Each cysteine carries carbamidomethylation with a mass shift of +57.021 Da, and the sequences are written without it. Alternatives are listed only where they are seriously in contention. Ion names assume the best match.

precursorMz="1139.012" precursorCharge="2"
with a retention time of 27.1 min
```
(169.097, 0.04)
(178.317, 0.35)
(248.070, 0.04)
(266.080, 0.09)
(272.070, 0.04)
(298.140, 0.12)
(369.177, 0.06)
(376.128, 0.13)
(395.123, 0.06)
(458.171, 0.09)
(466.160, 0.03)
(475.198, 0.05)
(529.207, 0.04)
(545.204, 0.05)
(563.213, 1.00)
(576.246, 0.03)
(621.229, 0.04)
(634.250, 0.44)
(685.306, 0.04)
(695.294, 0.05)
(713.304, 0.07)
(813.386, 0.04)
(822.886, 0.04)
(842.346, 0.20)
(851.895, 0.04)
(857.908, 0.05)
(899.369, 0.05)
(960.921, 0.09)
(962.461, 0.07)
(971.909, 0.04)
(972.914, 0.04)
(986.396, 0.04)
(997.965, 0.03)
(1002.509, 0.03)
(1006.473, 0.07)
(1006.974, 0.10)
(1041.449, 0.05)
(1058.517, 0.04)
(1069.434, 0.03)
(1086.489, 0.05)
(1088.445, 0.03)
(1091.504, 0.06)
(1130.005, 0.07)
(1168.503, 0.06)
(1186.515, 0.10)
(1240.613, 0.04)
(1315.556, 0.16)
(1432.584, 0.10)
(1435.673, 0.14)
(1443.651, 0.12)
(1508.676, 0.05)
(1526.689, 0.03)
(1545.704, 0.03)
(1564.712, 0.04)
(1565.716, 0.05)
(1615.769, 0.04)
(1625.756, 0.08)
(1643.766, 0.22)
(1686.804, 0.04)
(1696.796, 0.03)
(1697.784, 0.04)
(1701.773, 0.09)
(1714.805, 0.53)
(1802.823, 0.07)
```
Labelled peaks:
| m/z | ion |
|---|---|
| 266.080 | y(2) +CS |
| 395.123 | y(3) +E |
| 466.160 | y(4) +A |
| 563.213 | y(5) +P |
| 634.250 | y(6) +A |
| 962.461 | y(9) +KTV |
| 1091.504 | y(10) +E |
| 1435.673 | y(14) |
| 1564.712 | y(15) +E |
| 1701.773 | y(16) +H |
| 1802.823 | y(17) +T |
| 248.070 | b(2) +SC |
| 376.128 | b(3) +Q |
| 475.198 | b(4) +V |
| 576.246 | b(5) +T |
| 713.304 | b(6) +H |
| 842.346 | b(7) +E |
| 899.369 | b(8) +G |
| 986.396 | b(9) +S |
| 1186.515 | b(11) +TV |
| 1315.556 | b(12) +E |
| 1443.651 | b(13) +K |
| 1643.766 | b(15) +TV |
| 1714.805 | b(16) +A |
| 857.908 | b(16)(2+) |
| 1006.473 | b(19)(2+) +PAE |
| 1086.489 | b(20)(2+) +C |
| 545.204 | y(5)-H2O |
| 1006.974 | y(19)-NH3(2+) |
| 458.171 | b(4)-NH3 |
| 695.294 | b(6)-H2O |
| 1069.434 | b(10)-H2O |
| 1168.503 | b(11)-H2O |
| 1526.689 | b(14)-H2O |
| 1625.756 | b(15)-H2O |
| 813.386 | b(15)-H2O(2+) |
| 1696.796 | b(16)-H2O |
| 1697.784 | b(16)-NH3 |
| 997.965 | b(19)-NH3(2+) |
| 685.306 | a(6) |
| 1615.769 | a(15) |
| 1686.804 | a(16) |
| 1130.005 | p-H2O(2+) |
| 169.097 | AP internal |
| 298.140 | PAE internal |
| 369.177 | APAE internal |
| 1565.716 | y(15) 13C |
Match: SCQVTHEGSTVEKTVAPAECS
Estimated probability: 0.99
Modified residues: only the fixed ones
Monoisotopic mass: 2276.0049 Da
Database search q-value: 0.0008
Protein: Immunoglobulin lambda constant 6 (IGLC6, P0CF74)
Residues: 86-106
Protein's organism: Homo sapiens
Measured neutral mass: 2276.009 Da
Residues whose order the peaks leave open: S1-C2, T10-V11, T14-V15

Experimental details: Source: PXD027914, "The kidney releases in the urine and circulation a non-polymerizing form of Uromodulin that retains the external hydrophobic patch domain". Taxon: Homo sapiens. Conditions of this sample: method: Orbitrap Fusion Lumos, chymotrypsin digest, EThcD. The proteins had been digested by chymotrypsin. Precursors were fragmented using HCD.